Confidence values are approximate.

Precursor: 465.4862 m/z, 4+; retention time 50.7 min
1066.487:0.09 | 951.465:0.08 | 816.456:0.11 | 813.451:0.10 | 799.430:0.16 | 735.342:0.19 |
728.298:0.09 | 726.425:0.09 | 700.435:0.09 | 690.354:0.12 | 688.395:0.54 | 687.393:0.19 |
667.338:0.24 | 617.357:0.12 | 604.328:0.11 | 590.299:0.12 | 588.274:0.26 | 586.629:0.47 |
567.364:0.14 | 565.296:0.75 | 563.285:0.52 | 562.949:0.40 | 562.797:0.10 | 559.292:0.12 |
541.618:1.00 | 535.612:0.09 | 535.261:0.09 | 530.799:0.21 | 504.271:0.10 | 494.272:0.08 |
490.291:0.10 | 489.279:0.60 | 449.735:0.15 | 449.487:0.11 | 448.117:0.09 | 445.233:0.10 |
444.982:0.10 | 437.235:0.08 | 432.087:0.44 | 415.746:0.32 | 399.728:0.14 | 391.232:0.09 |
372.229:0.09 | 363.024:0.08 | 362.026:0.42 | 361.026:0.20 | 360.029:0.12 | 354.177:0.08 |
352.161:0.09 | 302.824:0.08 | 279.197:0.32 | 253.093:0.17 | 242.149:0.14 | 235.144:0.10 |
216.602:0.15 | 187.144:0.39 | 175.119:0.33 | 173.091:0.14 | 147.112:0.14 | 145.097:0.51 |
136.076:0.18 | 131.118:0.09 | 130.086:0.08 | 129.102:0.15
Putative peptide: TASRGDFM[+15.9949]FSADRLIR, almost certain
Mods: oxidation on M8 | Precursor error: +0.1 ppm | Intensity explained: 37% | Backbone bonds with an ion: 9 of 15 | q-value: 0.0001 | Protein match: Uracil phosphoribosyltransferase homolog (Uprt, B1AVZ0) | Protein positions: 131-146 | Residues the ladder does not order: S3-D6, A11-D12, R13-I15
Identified fragments: 145.097 a2, 173.091 b2, 175.119 y1, 279.197 y4^2+, 372.229 y6^2+, 415.746 y7^2+, 449.487 prec-CH4SO^4+, 449.735 prec-CH4SO^4+ M+1, 489.279 y8^2+, 530.799 y9-CH4SO^2+, 562.797 y9^2+, 562.949 y14^3+, 563.285 y14^3+ M+1, 586.629 y15^3+, 588.274 b6, 726.425 y6-NH3, 735.342 b7, 813.451 y7-NH3

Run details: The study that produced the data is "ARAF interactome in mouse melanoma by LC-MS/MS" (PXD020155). Material from Mus musculus was analysed. NP40 lysis; anti-ARAF immunoprecipitation with protein-A magnetic beads; on-bead trypsin/LysC digestion; C18 StageTip desalting; nanoLC on a 50 cm C18 column; Q Exactive HF-X, data-dependent top-20 HCD, label-free. Experimental condition: strain: NRAS-mutated mouse melanoma cells; material: cultured melanoma cells; medium: HAM F-12 with 10% fetal bovine serum; extract: anti-ARAF immunoprecipitation, on-bead tryptic digest. The protease here was trypsin. Tandem mass spectra were obtained on Q Exactive HF-X by means of HCD fragmentation.